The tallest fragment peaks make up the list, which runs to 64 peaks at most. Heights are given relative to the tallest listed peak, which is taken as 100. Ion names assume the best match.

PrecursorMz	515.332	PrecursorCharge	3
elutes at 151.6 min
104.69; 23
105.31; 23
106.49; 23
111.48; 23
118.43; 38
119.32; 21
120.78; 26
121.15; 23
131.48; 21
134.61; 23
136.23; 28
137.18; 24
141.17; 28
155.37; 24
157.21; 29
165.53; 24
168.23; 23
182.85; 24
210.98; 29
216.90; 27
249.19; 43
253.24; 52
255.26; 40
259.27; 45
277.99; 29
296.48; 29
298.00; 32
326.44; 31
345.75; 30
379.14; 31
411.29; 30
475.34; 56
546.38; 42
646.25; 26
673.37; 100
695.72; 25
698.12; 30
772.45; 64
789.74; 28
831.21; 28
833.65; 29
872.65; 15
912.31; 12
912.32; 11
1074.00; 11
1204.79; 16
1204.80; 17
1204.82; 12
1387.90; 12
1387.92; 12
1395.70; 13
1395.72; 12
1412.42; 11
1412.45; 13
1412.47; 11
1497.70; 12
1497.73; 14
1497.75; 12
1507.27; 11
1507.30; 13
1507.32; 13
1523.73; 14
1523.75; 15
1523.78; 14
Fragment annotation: y2 = 475.34, y3 = 546.38, b4 = 673.37, b5 = 772.45
Rank 1: (+229.16)-ITNDVILAVK(+229.16)
Reliability: 0.90
Mods: a TMT 6/10/11-plex tag on the N-terminus and a TMT 6/10/11-plex tag on K10 | Bonds covered: 4 of 9 | Precursor neutral mass: 1542.974 Da

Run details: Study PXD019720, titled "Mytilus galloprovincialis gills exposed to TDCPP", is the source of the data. The sample was obtained from Mytilus galloprovincialis. Sample details: run type: fraction series; material: gills; mixed conditions: control, solvent control (acetone) and TDCPP 10 µg/L at 7 and 28 days; extract: high pH reversed-phase peptide fraction; fraction: fraction 6. Digestion protease: trypsin. The instrument was LTQ Orbitrap Elite.